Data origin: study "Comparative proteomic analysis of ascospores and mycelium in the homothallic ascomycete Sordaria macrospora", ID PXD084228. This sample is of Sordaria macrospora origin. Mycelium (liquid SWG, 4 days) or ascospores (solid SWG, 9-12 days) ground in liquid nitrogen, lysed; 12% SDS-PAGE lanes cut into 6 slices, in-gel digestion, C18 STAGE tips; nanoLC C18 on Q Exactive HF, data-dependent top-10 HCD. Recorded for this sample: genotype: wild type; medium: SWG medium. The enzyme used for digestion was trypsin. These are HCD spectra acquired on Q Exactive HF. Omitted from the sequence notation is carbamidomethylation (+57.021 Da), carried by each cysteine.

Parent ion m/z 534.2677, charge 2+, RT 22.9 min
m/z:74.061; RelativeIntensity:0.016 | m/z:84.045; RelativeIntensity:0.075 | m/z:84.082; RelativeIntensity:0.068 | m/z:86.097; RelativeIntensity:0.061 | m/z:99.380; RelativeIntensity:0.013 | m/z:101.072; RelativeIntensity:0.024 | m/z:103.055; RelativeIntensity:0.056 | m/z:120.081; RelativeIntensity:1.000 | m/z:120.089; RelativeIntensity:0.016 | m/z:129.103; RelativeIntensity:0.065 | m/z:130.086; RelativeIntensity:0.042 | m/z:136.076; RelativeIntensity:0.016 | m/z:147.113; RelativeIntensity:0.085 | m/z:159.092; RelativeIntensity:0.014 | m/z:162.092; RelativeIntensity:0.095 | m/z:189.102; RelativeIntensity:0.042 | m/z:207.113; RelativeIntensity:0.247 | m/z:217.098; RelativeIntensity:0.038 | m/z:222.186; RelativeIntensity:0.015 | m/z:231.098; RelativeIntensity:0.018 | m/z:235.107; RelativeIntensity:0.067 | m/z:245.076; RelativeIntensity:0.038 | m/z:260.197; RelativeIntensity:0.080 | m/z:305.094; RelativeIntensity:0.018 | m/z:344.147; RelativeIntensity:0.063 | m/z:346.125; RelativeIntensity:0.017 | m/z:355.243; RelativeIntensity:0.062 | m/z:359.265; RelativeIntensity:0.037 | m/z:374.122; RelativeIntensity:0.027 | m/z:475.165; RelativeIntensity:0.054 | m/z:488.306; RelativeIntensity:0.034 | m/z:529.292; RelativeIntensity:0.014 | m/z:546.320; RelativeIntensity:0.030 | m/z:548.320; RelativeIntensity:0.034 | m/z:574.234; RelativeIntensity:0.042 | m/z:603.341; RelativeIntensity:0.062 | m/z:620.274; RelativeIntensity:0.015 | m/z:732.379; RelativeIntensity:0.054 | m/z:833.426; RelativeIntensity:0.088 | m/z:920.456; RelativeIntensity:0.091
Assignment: FSTEDEVIK [99%]
Modifications: none; Molecular formula: C47H74N10O18; Mass error: +2.4 ppm; Matched intensity: 83%; Bond coverage: 8 of 8; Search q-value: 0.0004; Taxon: Sordaria macrospora; Observed mass: 1066.521 Da; Order not fixed by the main ion series: none
Fragment assignments: imm T at 74.061, imm E-H2O at 84.045, imm K-NH3 at 84.082, imm L/I at 86.097, imm F at 120.081, y1-H2O at 129.103, y1-NH3 at 130.086, y1 at 147.113, a2 at 207.113, b2-H2O at 217.098, internal TE at 231.098, b2 at 235.107, internal ED at 245.076, y2 at 260.197, internal DEV at 344.147, internal TED at 346.125, y3 at 359.265, internal EDE at 374.122, internal TEDE at 475.165, y4 at 488.306, y5 at 603.341, y6 at 732.379, y7 at 833.426, y8 at 920.456